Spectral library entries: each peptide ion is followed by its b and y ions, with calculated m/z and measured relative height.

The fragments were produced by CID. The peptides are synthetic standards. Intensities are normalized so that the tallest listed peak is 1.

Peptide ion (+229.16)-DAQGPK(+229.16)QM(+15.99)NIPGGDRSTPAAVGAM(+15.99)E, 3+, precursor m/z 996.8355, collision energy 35
-----
(779.427, 1.00) (b10^2+)
(942.488, 0.92) (b14^2+)
(856.464, 0.58) (b12^2+)
(1283.676, 0.58) (b21^2+)
(1431.653, 0.58) (y15)
(722.885, 0.50) (b9^2+)
(1105.531, 0.50) (y11)
(1234.142, 0.50) (b20^2+)
(1322.655, 0.33) (y24^2+)
(1347.705, 0.33) (b23^2+)
(345.197, 0.25) (b1)
(761.350, 0.17) (y8)
(1114.578, 0.17) (b17^2+)
(1198.623, 0.17) (b19^2+)
(1312.187, 0.17) (b22^2+)
(544.293, 0.08) (b3)
(592.345, 0.08) (b7^2+)
(1220.558, 0.08) (y12)
-----

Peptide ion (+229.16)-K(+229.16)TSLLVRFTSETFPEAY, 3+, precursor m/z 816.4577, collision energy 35
-----
(985.080, 1.00) (b13^2+)
(911.546, 0.20) (b12^2+)
(1098.127, 0.18) (b15^2+)
(479.214, 0.16) (y4)
(861.022, 0.10) (b11^2+)
(1133.646, 0.08) (b16^2+)
(723.849, 0.05) (y12^2+)
(626.282, 0.03) (y5)
(752.984, 0.03) (b9^2+)
(796.500, 0.03) (b10^2+)
(727.330, 0.02) (y6)
(501.342, 0.01) (b5^2+)
(628.926, 0.01) (b7^2+)
-----

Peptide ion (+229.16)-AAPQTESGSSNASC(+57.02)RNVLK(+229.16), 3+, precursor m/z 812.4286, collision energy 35
-----
(1032.521, 1.00) (y17^2+)
(1068.039, 0.27) (y18^2+)
(372.244, 0.20) (b2)
(919.965, 0.14) (y15^2+)
(301.207, 0.13) (b1)
(376.276, 0.13) (y1)
(1030.505, 0.13) (b18^2+)
(489.360, 0.11) (y2)
(827.446, 0.09) (b6)
(588.428, 0.08) (y3)
(702.471, 0.08) (y4)
(867.407, 0.08) (b15^2+)
(869.441, 0.08) (y14^2+)
(804.920, 0.07) (y13^2+)
(761.404, 0.06) (y12^2+)
(924.429, 0.06) (b16^2+)
(597.356, 0.05) (b4)
(698.403, 0.05) (b5)
(973.963, 0.05) (b17^2+)
(732.893, 0.04) (y11^2+)
(983.994, 0.04) (y16^2+)
(1058.532, 0.04) (b9)
(645.861, 0.03) (y9^2+)
(689.377, 0.03) (y10^2+)
(914.478, 0.03) (b7)
(1018.603, 0.03) (y6)
(509.805, 0.02) (y6^2+)
(553.321, 0.02) (y7^2+)
(858.572, 0.02) (y5)
(971.500, 0.02) (b8)
(1105.635, 0.02) (y7)
(1176.672, 0.02) (y8)
(1259.607, 0.02) (b11)
(1330.644, 0.02) (b12)
(429.790, 0.01) (y5^2+)
(469.297, 0.01) (b3)
(1145.564, 0.01) (b10)
(1290.715, 0.01) (y9)
(1608.833, 0.01) (y13)
-----

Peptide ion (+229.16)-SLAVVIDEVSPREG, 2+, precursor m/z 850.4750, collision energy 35
-----
(699.460, 1.00) (b5)
(773.379, 0.68) (y7)
(812.544, 0.65) (b6)
(927.571, 0.51) (b7)
(600.392, 0.36) (b4)
(501.323, 0.30) (b3)
(1100.558, 0.27) (y10)
(644.336, 0.26) (y6)
(1001.490, 0.19) (y9)
(1270.664, 0.19) (y12)
(635.836, 0.17) (y12^2+)
(1056.614, 0.17) (b8)
(1199.627, 0.16) (y11)
(430.286, 0.14) (b2)
(888.406, 0.13) (y8)
(748.438, 0.12) (b12^2+)
(458.236, 0.10) (y4)
(1242.714, 0.09) (b10)
(317.202, 0.08) (b1)
(545.268, 0.08) (y5)
(1155.682, 0.08) (b9)
(1383.748, 0.07) (y13)
(692.378, 0.02) (y13^2+)
-----

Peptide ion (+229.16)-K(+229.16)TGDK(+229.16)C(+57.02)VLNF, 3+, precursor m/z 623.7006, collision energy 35
-----
(430.766, 1.00) (b4^2+)
(795.486, 0.43) (b8^2+)
(738.944, 0.39) (b7^2+)
(609.395, 0.26) (b5^2+)
(852.508, 0.22) (b9^2+)
(1009.570, 0.22) (y6)
(562.802, 0.17) (y7^2+)
(587.428, 0.13) (b1)
(689.410, 0.13) (b6^2+)
(280.129, 0.09) (y2)
(860.524, 0.09) (b4)
(294.218, 0.04) (b1^2+)
-----

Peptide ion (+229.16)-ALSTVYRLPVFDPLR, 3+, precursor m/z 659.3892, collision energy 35
-----
(796.456, 1.00) (b12^2+)
(385.256, 0.45) (y3)
(901.524, 0.06) (b14^2+)
(510.806, 0.05) (b7^2+)
(843.472, 0.04) (y7)
(701.440, 0.03) (b5)
(844.982, 0.03) (b13^2+)
(301.207, 0.02) (b1)
(567.348, 0.02) (b8^2+)
(665.408, 0.02) (b10^2+)
(738.942, 0.02) (b11^2+)
(956.556, 0.02) (y8)
(414.291, 0.01) (b2)
(602.371, 0.01) (b4)
(781.938, 0.01) (y13^2+)
(838.480, 0.01) (y14^2+)
-----